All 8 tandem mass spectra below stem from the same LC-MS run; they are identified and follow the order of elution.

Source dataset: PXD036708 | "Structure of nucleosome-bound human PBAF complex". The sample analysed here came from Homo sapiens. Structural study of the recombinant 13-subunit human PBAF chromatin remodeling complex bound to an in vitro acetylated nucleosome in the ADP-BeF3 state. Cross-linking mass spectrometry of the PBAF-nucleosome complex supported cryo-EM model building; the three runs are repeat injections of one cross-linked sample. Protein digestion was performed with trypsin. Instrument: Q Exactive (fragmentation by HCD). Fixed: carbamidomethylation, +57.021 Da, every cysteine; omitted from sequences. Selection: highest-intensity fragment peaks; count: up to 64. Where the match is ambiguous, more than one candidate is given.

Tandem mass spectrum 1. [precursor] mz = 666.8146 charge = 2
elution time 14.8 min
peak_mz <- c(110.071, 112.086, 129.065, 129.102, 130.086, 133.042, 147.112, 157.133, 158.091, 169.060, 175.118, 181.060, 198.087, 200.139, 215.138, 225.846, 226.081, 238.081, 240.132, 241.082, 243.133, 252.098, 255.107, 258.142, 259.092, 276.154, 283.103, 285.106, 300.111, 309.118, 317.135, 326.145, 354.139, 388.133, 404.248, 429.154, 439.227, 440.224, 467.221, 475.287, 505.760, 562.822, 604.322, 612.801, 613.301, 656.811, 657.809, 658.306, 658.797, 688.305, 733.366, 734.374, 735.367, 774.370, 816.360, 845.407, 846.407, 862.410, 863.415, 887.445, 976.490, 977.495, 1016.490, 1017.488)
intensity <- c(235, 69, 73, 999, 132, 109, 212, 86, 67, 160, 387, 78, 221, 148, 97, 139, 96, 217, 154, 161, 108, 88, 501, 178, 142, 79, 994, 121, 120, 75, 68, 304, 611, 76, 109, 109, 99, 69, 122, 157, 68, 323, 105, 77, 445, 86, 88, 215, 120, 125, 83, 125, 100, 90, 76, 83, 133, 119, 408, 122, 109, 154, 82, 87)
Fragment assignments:
y1 +R 175.118
y6 774.370
y7 +I 887.445
y8 +E 1016.490
b2 +CR 317.135
b5 +EIE 688.305
b6 +Q 816.360
y1-NH3 158.091
b2-NH3 300.111
b3-NH3 429.154
a1 133.042
precursor-H2O 2+ 657.809
precursor-NH3 2+ 658.306
imm. R-NH3 112.086
y8 isotope 1017.488
Ranking: {"CREIEQVNER": 0.90}
Formula: C52H89N19O20S
Matched intensity: 16%
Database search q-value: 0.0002
Taxon: Homo sapiens
Order not shown by the fragments: C1-R2, V7-E9

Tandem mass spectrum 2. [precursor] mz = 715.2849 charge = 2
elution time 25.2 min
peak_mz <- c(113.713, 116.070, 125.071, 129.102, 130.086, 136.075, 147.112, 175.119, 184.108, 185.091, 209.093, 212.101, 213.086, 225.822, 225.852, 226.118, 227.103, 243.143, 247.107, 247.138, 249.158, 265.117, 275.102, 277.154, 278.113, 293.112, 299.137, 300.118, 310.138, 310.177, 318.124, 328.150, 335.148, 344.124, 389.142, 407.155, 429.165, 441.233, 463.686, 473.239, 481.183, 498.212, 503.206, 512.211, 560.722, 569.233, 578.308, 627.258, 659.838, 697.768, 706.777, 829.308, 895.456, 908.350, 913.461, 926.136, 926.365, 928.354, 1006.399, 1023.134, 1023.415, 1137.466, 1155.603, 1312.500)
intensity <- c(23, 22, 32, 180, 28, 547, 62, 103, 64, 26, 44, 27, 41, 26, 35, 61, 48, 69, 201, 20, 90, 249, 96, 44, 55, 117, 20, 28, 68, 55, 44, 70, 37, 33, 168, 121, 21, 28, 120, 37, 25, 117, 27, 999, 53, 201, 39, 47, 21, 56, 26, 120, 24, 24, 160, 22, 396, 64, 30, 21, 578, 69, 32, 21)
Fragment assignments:
y1 +R 175.119
y2 +C 335.148
y3 +Y 498.212
y4 +E 627.258
y6 +DS 829.308
y7 +P 926.365
y7 2+ 463.686
y8 +P 1023.415
y8 2+ 512.211
y9 +N 1137.466
y9 2+ 569.233
b2 +EY 293.112
b3 +N 407.155
y2-NH3 318.124
y3-NH3 481.183
y7-H2O 908.350
y8-NH3 1006.399
y8-H2O 2+ 503.206
y9-NH3 2+ 560.722
b2-H2O 275.102
b3-H2O 389.142
a2 265.117
precursor-NH3 2+ 706.777
int NP-CO 184.108
int PD-CO 185.091
int NP 212.101
int PD 213.086
int YN 278.113
int PDS 300.118
int PPD 310.138
imm. Y 136.075
Ranking: {"EYNPPDSEYCR": 0.99}
Formula: C60H84N16O23S
Matched intensity: 73%
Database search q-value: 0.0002
Taxon: Homo sapiens
Order not shown by the fragments: E1-Y2, D6-S7

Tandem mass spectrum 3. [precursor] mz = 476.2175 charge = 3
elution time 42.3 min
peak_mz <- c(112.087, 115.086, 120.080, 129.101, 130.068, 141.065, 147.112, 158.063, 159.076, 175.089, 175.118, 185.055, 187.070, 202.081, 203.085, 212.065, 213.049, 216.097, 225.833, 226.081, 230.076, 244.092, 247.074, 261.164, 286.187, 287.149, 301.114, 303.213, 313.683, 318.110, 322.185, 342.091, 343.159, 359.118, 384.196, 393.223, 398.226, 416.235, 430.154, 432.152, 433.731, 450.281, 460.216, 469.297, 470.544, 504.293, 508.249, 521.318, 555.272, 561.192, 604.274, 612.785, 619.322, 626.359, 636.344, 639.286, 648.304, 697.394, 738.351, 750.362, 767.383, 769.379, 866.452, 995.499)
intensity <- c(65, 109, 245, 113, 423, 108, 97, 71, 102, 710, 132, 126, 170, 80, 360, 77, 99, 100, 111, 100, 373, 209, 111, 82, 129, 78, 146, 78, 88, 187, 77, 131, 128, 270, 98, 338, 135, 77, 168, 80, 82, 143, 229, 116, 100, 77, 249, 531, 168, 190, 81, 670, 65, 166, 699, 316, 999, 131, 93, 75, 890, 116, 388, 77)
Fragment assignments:
y1 +K 147.112
y2 +R 303.213
y3 +F 450.281
y4 +A 521.318
y4 2+ 261.164
y5 +D 636.344
y6 +M 767.383
y6 2+ 384.196
y7 +V 866.452
y7 2+ 433.731
y8 +E 995.499
y9 2+ +N 555.272
y10 2+ +D 612.785
y11 2+ +A 648.304
b2 +MA 203.085
b3 +D 318.110
b4 +N 432.152
b5 +E 561.192
y1-H2O 129.101
y2-NH3 286.187
y4-NH3 504.293
y5-NH3 619.322
y6-NH3 750.362
y10-NH3 2+ 604.274
a2 175.089
precursor-NH3 3+ 470.544
int AD-CO 159.076
int AD 187.070
int DN-CO 202.081
int NE-CO 216.097
int NE-H2O 226.081
int DN 230.076
int NE 244.092
int MD 247.074
int ADN 301.114
int NEV 343.159
int DNE 359.118
int ADNE 430.154
imm. R-NH3 112.087
imm. F 120.080
Ranking: {"MADNEVMDAFRK": 0.99}
Formula: C59H95N17O20S2
Matched intensity: 72%
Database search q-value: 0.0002
Taxon: Homo sapiens
Order not shown by the fragments: none

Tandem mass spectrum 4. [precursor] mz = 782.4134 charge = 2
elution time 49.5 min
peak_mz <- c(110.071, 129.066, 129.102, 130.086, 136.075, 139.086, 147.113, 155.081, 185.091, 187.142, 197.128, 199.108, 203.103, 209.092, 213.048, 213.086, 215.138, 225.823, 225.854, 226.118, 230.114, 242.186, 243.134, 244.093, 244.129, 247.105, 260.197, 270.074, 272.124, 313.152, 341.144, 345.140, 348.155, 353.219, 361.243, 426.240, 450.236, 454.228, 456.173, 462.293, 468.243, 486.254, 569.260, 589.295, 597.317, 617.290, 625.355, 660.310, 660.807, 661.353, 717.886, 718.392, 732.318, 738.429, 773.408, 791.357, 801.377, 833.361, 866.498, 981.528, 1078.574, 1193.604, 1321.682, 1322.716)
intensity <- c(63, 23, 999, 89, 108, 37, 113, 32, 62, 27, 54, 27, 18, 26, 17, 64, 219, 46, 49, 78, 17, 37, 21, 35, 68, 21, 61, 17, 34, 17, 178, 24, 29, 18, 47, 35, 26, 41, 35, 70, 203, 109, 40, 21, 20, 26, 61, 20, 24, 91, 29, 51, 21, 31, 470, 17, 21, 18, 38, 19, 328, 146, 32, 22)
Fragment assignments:
y1 +K 147.113
y2 +L 260.197
y3 +T 361.243
y4 +T 462.293
y5 +Y 625.355
y6 +L 738.429
y7 +Q 866.498
y8 +D 981.528
y9 +P 1078.574
y10 +D 1193.604
y11 +K 1321.682
y11 2+ 661.353
y12 2+ +L 717.886
b2 +EL 243.134
b4 +KD 486.254
y1-H2O 129.102
y1-NH3 130.086
y2-H2O 242.186
b3-H2O 353.219
b4-H2O 468.243
a2 215.138
precursor-H2O 2+ 773.408
int DP-CO 185.091
int TT 203.103
int DP 213.086
int DQ 244.093
int KD 244.129
int PDQ 341.144
int PDQL 454.228
int DPDQ 456.173
int PDQLY 617.290
imm. Y 136.075
y12 2+ isotope 718.392
Ranking: {"ELKDPDQLYTTLK": 0.99}
Formula: C70H114N16O24
Matched intensity: 81%
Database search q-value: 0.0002
Taxon: Homo sapiens
Order not shown by the fragments: none

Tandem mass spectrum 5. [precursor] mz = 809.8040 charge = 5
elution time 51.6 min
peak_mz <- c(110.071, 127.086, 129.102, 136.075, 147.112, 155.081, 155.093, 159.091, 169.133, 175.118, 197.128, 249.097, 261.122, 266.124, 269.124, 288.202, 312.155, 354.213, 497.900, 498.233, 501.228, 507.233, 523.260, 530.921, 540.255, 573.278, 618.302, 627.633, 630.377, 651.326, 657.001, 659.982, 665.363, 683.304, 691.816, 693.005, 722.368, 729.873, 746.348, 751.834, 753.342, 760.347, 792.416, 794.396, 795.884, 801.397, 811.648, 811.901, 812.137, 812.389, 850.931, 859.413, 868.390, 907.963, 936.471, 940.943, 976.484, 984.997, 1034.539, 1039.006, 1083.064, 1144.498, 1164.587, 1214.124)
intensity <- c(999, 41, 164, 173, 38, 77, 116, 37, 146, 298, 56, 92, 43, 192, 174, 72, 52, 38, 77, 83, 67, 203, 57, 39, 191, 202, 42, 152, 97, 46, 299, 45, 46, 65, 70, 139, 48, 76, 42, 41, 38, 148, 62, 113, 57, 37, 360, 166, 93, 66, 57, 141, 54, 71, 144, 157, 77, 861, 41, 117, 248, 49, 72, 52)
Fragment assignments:
y1 +R 175.118
y5 630.377
y10 2+ 665.363
y11 2+ +E 729.873
y12 2+ +E 794.396
y13 2+ +L 850.931
y14 2+ +N 907.963
y15 2+ +G 936.471
y16 2+ +P 984.997
y16 3+ 657.001
y17 2+ +V 1034.539
y18 2+ +P 1083.064
y18 3+ 722.368
y19 2+ +Y 1164.587
y20 2+ +V 1214.124
b2 +HQ 266.124
b5 +GTV 523.260
b7 +TE 753.342
b13 2+ 691.816
b14 2+ +H 760.347
b14 3+ 507.233
b15 3+ +V 540.255
b16 2+ +V 859.413
b16 3+ 573.278
b17 2+ +Y 940.943
b17 3+ 627.633
b18 3+ +P 659.982
b19 2+ +V 1039.006
b19 3+ 693.005
y16-NH3 2+ 976.484
b2-NH3 249.097
b13-NH3 2+ 683.304
b14-NH3 2+ 751.834
int PG-CO 127.086
int PG 155.081
int PV-CO 169.133
int PV 197.128
int YP 261.122
int PGN 269.124
imm. H 110.071
imm. Y 136.075
imm. W 159.091
Ranking: {"HQGTVTEDKNNASHVVYPVPGNLEEEEWVRPVMKR": 0.99}
Formula: C176H274N52O56S
Matched intensity: 78%
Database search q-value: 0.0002
Taxon: Homo sapiens
Order not shown by the fragments: H1-Q2, G3-V5, T6-E7, D8-S13, E26-R30, P31-K34

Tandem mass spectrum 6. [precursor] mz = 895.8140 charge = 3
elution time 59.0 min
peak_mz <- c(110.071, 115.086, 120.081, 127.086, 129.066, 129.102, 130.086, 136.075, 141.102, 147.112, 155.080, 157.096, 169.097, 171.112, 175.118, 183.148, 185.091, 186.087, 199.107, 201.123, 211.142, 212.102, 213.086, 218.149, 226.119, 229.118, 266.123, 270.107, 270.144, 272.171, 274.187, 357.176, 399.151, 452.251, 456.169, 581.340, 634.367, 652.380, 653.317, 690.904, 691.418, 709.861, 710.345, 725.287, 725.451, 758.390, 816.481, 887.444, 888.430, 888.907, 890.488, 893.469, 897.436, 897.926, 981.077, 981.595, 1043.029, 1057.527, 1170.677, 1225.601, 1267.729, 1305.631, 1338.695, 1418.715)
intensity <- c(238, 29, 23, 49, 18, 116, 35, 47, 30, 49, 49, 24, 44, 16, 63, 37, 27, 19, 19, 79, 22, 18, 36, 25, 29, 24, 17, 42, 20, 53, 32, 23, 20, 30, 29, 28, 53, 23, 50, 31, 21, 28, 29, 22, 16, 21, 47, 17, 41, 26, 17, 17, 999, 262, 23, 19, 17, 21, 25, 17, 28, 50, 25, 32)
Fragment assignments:
y1 +K 147.112
y2 +A 218.149
y8 816.481
y11 +PEK 1170.677
y12 +P 1267.729
y12 2+ 634.367
y13 2+ +L 690.904
y18 2+ 981.077
b2 +DL 229.118
b3 +Q 357.176
b11 1305.631
b11 2+ 653.317
b12 +L 1418.715
b12 2+ 709.861
b13 2+ +P 758.390
y1-H2O 129.102
y1-NH3 130.086
a2 201.123
int PPEK 452.251
int PVRLD 581.340
imm. H 110.071
Ranking: {"DLQCHAPVRLDLPPEKPLTSSLAK": 0.90}
Formula: C118H197N33O36S
Matched intensity: 30%
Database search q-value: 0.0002
Taxon: Homo sapiens
Order not shown by the fragments: D1-L2, C4-A6, P7-D11, P14-K16, P17-L22

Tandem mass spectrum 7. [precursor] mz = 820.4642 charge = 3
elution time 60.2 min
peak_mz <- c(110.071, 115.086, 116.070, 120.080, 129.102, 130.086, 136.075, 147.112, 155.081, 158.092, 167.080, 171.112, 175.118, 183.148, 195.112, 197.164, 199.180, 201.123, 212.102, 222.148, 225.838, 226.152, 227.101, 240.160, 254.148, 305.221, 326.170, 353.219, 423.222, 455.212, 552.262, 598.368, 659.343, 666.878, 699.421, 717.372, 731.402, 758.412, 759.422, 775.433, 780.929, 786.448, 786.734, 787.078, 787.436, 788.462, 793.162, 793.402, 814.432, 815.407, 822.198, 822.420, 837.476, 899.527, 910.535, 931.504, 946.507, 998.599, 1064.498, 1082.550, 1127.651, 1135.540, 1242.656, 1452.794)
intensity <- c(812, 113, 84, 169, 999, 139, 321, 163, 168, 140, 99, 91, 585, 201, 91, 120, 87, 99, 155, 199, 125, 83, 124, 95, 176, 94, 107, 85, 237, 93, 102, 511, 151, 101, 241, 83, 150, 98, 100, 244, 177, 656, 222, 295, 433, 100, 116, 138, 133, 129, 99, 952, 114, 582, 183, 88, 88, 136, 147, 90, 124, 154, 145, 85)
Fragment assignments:
y1 +R 175.118
y6 598.368
y7 +T 699.421
y8 +S 786.448
y9 +I 899.527
y10 +V 998.599
y11 +E 1127.651
y12 +D 1242.656
y14 +PI 1452.794
y15 2+ +P 775.433
b8 910.535
b12 2+ 666.878
b13 2+ +E 731.402
b14 2+ +V 780.929
b15 2+ +I 837.476
b17 2+ +ST 931.504
y1-NH3 158.092
int PGV 254.148
int PID 326.170
int PGVV 353.219
int PPID 423.222
int PIDE 455.212
int PPIDE 552.262
Ranking: {"KLLSKEPNPPIDEVISTPGVVAR": 0.90}
Formula: C110H187N29O34
Matched intensity: 38%
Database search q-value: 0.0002
Taxon: Homo sapiens
Order not shown by the fragments: K1-N8, P10-I11, P18-A22

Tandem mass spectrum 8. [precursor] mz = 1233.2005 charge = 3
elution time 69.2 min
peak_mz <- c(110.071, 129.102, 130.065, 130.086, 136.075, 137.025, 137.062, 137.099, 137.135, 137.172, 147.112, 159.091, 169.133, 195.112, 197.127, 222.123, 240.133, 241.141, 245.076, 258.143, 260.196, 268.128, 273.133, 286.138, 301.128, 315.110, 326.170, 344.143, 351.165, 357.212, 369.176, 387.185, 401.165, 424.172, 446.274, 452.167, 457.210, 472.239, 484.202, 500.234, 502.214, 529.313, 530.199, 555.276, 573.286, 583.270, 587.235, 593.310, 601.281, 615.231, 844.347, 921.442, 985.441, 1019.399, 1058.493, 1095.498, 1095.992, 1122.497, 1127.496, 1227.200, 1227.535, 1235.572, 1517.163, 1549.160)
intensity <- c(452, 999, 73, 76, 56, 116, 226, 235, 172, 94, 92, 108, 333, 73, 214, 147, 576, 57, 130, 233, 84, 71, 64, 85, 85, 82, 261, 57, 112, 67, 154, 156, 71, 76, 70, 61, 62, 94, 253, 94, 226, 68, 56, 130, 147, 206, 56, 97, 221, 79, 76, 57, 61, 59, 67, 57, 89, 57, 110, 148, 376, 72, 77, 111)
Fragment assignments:
y1 +K 147.112
y2 +L 260.196
y3 +W 446.274
y4 +M(ox) 593.310
y7 +YND 985.441
y8 +H 1122.497
y9 +L 1235.572
y17 2+ 1127.496
y25 2+ 1549.160
b2 +EK 258.143
b3 +E 387.185
b4 +D 502.214
b5 +V 601.281
y1-H2O 129.102
y1-NH3 130.086
y4-CH4SO 529.313
y7-CH4SO 921.442
y17-CH4SO 2+ 1095.498
y25-CH4SO 2+ 1517.163
b2-H2O 240.133
b3-H2O 369.176
b4-H2O 484.202
b5-H2O 583.270
a5 573.286
precursor-H2O 3+ 1227.200
precursor-NH3 3+ 1227.535
int VP-CO 169.133
int VP 197.127
int ED 245.076
int HY-CO 273.133
int HY 301.128
int PGC 315.110
int PVE 326.170
int EDV 344.143
int PGCH 452.167
int PVEM 457.210
int KEDV 472.239
int HYND 530.199
int PGCHY 615.231
imm. H 110.071
imm. Y 136.075
imm. W 159.091
y17-CH4SO 2+ isotope 1095.992
Ranking: {"EKEDVPVEMSNGEPGCHYFEQLHYNDM(ox)WLK": 0.90}
Formula: C162H233N41O53S3
Matched intensity: 77%
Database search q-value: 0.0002
Taxon: Homo sapiens
Order not shown by the fragments: E1-K2, P6-E13, P14-Q21, Y24-D26